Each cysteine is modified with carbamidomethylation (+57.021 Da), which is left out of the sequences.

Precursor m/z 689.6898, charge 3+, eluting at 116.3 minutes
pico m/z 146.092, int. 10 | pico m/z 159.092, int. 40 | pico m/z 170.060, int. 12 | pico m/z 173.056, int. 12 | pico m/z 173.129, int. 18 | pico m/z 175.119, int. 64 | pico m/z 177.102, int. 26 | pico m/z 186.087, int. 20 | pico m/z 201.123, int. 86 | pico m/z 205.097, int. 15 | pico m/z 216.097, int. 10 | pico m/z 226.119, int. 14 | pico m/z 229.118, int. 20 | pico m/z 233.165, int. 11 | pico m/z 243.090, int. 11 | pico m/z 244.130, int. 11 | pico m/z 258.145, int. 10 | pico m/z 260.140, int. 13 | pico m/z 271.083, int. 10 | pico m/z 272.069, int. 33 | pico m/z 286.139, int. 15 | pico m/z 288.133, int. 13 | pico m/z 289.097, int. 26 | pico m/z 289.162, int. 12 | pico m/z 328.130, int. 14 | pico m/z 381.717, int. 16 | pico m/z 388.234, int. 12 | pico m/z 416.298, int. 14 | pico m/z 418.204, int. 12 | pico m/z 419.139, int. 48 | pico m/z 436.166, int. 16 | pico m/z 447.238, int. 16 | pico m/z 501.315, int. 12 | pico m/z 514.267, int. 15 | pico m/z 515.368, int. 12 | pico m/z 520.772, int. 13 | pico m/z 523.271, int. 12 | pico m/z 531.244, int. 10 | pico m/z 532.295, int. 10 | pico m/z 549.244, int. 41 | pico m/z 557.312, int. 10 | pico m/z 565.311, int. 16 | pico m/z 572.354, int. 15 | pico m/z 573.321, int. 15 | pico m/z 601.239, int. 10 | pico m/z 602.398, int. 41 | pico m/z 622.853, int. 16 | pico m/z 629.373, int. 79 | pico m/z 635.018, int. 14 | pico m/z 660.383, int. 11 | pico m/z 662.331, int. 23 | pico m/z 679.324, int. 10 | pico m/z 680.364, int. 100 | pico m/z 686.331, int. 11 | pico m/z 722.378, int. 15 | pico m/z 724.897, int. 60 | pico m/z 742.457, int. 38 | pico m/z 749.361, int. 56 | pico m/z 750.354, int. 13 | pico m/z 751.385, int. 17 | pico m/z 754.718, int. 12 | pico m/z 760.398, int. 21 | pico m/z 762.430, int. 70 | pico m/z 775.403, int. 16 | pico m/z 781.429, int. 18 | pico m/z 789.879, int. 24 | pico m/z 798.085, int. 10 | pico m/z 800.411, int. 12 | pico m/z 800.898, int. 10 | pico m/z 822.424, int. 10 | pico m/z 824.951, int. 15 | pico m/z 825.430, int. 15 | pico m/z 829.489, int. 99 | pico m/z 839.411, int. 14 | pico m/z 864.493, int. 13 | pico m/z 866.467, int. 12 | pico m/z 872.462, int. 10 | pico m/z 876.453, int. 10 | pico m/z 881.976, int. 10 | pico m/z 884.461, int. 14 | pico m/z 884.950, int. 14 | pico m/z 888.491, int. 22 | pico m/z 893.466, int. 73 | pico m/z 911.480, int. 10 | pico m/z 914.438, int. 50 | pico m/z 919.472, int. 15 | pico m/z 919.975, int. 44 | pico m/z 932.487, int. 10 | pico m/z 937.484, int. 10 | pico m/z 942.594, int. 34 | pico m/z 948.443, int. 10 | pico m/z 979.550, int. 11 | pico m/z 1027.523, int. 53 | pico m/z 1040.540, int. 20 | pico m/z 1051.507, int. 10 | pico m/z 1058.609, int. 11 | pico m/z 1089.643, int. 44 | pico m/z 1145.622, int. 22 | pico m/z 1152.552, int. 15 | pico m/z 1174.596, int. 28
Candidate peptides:
  DLATRPMELFMCSVLKR (near certain)
Modified residues: only the fixed ones | Formula: C89H151N25O25S3 | Monoisotopic mass: 2066.0475 Da | Bonds covered: 10 of 16 | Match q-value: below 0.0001 | Organism: Nematostella vectensis | Observed mass: 2066.048 Da | Order not shown by the fragments: D1-L2, T4-E8, L15-K16
Peak identities: y1 = 175.12, a2 = 201.12, b2 = 229.12, y6^2+ = 381.72, y3 = 416.30, y7^2+ = 447.24, b9^2+ = 514.27, y4 = 515.37, y8^2+ = 520.77, y5 = 602.40, y6 = 762.43, y14^2+ = 884.46, y7 = 893.47, b8 = 914.44, y15^2+ = 919.98, b9 = 1027.52, y8 = 1040.54, b10 = 1174.60

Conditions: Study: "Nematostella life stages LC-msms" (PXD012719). The origin of the sample is Nematostella vectensis. Digestion was done with trypsin. Tandem mass spectra were obtained on Q Exactive by means of HCD fragmentation.